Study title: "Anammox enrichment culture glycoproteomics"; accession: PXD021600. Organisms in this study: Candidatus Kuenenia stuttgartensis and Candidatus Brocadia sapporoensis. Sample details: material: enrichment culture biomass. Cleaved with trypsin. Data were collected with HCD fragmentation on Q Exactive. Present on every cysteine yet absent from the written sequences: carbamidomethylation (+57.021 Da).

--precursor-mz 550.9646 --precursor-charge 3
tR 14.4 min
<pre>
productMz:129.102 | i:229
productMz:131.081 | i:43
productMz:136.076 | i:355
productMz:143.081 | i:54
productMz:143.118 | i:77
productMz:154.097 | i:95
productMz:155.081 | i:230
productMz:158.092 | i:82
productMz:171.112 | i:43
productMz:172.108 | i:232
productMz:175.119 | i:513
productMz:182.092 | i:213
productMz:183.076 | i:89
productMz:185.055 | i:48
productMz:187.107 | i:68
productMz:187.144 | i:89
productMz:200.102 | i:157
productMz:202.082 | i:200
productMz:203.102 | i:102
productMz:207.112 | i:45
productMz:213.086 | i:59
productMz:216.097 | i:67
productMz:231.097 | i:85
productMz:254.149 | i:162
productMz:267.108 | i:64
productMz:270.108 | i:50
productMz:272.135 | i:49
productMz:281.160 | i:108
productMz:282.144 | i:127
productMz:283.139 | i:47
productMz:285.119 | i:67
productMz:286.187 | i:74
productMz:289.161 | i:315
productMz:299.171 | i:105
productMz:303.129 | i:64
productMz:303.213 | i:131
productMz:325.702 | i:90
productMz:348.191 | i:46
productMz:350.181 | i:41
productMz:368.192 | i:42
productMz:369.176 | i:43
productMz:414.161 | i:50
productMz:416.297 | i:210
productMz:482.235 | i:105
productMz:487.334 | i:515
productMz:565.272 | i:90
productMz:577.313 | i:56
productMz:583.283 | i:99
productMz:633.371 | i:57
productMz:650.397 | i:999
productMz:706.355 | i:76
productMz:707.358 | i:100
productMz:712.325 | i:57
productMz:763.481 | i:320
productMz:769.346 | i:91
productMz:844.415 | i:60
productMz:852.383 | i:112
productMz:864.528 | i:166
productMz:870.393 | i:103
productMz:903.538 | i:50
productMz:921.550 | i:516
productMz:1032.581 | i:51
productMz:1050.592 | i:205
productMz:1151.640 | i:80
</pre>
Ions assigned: y1+ at 175.119 | y2+ at 303.213 | y3+ at 416.297 | y4+ at 487.334 | y5+ at 650.397 | y5++ at 325.702 | y6+ at 763.481 | y7+ at 864.528 | y8+ at 921.550 | y9+ at 1050.592 | y10+ at 1151.640 | b2+ at 200.102 | b3+ at 299.171 | y1-NH3+ at 158.092 | y2-NH3+ at 286.187 | y5-NH3+ at 633.371 | y8-H2O+ at 903.538 | y9-H2O+ at 1032.581 | b2-H2O+ at 182.092 | b2-NH3+ at 183.076 | b3-H2O+ at 281.160 | b3-NH3+ at 282.144 | b4-H2O+ at 368.192 | b4-NH3+ at 369.176 | b5-H2O+ at 482.235 | b6-H2O+ at 583.283 | b7-H2O+ at 712.325 | b8-H2O+ at 769.346 | b9-H2O+ at 870.393 | a2+ at 172.108 | internal-AV-CO at 143.118 | internal-AV at 171.112 | internal-VS at 187.107 | internal-SN at 202.082 | internal-TE-CO at 203.102 | internal-TE-H2O at 213.086 | internal-NT at 216.097 | internal-TE at 231.097 | internal-SNT-H2O at 285.119 | internal-SNT at 303.129 | internal-IYA at 348.191 | imm(Y) at 136.076
Best hit: QAVSNTEGTIYAIKR (prob. 0.99)
PTMs: none
Formula: C71H119N21O24
Error: -1.0 ppm
Bonds covered: 12 of 14
Source protein: Chaperone protein DnaK (hsp70, Q1Q6N6)
Stretches of unproven order: Q1-A2, S4-N5